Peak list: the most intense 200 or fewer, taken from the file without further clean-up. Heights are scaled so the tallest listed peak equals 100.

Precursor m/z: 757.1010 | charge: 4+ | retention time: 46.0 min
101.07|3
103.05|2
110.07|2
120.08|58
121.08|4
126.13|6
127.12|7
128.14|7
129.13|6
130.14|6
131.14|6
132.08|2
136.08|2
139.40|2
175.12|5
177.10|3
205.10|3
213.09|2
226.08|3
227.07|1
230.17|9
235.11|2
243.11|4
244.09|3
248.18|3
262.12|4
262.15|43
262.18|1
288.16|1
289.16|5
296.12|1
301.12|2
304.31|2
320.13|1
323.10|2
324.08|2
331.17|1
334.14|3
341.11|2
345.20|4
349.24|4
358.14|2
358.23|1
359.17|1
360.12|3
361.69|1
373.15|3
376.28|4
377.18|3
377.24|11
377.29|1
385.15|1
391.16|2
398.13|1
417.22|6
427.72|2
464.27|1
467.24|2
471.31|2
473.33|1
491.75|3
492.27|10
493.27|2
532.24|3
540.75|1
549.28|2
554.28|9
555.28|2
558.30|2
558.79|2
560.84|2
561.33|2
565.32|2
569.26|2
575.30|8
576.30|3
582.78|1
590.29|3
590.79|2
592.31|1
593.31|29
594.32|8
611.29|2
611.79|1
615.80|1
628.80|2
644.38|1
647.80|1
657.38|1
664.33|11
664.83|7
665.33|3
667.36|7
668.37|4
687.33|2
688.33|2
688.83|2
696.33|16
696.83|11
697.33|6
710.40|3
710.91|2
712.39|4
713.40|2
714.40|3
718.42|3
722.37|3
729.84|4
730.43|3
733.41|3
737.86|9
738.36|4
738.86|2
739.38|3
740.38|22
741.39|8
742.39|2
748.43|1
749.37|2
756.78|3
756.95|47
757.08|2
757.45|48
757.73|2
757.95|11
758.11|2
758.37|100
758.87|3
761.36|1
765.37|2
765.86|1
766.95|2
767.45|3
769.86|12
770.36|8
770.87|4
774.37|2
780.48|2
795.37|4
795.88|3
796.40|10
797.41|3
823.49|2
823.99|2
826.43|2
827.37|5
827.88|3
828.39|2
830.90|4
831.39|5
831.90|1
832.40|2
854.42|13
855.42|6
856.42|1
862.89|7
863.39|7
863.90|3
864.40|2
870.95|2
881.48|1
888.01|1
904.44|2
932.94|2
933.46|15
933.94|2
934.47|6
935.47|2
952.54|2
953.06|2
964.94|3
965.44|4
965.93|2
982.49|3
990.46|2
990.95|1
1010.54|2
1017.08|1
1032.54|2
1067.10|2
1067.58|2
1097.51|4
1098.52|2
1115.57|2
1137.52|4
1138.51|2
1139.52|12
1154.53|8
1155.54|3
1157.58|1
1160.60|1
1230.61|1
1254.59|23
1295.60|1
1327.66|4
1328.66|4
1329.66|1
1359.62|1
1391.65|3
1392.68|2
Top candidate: [+229.1629]-DFTFNQDGFADFPDM[+15.9949]VHELHQGGR, 99%
Modifications: a TMT 6/10/11-plex tag on the N-terminus and oxidation on M15; Chemical formula: C131[13C]4H190N35[15N]O42S; Theoretical neutral mass: 3024.3664 Da; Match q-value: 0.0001; Measured neutral mass: 3024.375 Da; Residues the ladder does not order: none
Assignments:
120.08  imm. F
593.31  b3+
740.38  b4+
696.33  y12++
933.46  y8+
854.42  b5+
769.86  y13++
664.33  y12-CH4SO++
696.83  y12++ 13C
492.27  b2+
796.40  y7+
554.28  y5+
230.17  cleaved tag
737.86  y13-CH4SO++
770.36  y13++ 13C
741.39  b4+ 13C
1154.53  b8+
575.30  b3-H2O+
594.32  b3+ 13C
128.14  tag reporter
862.89  y15++
667.36  y6+
863.39  y15++ 13C
664.83  y12-CH4SO++ 13C
127.12  tag reporter
130.14  tag reporter
697.33  y12++ 13C2
855.42  b5+ 13C
129.13  tag reporter
934.47  y8+ 13C
131.14  tag reporter
126.13  tag reporter
417.22  y4+
289.16  y3+
175.12  y1+
831.39  y15-CH4SO++ 13C
827.37  y14++
262.12  internal-FN
830.90  y15-CH4SO++
121.08  imm. F 13C
770.87  y13++ 13C2
738.36  y13-CH4SO++ 13C
712.39  a4+
345.20  b1+
795.37  y14-CH4SO++
1327.66  y12-CH4SO+
965.44  y17++ 13C
1097.51  b7+
1328.66  y12-CH4SO+ 13C
668.37  y6+ 13C
1137.52  b8-NH3+
243.11  internal-NQ
722.37  b4-H2O+
1391.65  y12+
101.07  imm. Q
205.10  internal-GF
1155.54  b8+ 13C
665.33  y12-CH4SO++ 13C2
797.41  y7+ 13C
590.29  y10++
982.49  b6+
827.88  y14++ 13C
177.10  internal-GF-CO
334.14  internal-FAD
244.09  internal-QD
360.12  internal-PDM[+15.9949]
964.94  y17++
576.30  b3-H2O+ 13C
555.28  y5+ 13C
213.09  internal-PD
1115.57  y10-CH4SO+
1032.54  y9+
110.07  imm. H
713.40  a4+ 13C
565.32  a3+
932.94  y17-CH4SO++
467.24  y8++
826.43  a5+
358.14  internal-NQD
493.27  b2+ 13C
738.86  y13-CH4SO++ 13C2
832.40  y15-CH4SO++ 13C3
590.79  y10++ 13C
391.16  internal-DGFA
742.39  b4+ 13C2
1138.51  b8-NH3+ 13C
301.12  internal-QDG
1098.52  b7+ 13C
687.33  y12-H2O++
935.47  y8+ 13C2
464.27  a2+
831.90  y15-CH4SO++ 13C2
856.42  b5+ 13C2
1329.66  y12-CH4SO+ 13C2
615.80  y11-CH4SO++
647.80  y11++
320.13  internal-DGF
1230.61  y11-CH4SO+

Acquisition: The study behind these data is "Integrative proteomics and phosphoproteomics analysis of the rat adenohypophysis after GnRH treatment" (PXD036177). The sample was taken from Rattus norvegicus. The sample: material: adenohypophysis; multiplexed conditions: negative control and GnRH (gonadorelin) treated. Digestion protease: trypsin. The peptide ions were fragmented by HCD; the mass spectrometer was Q Exactive HF.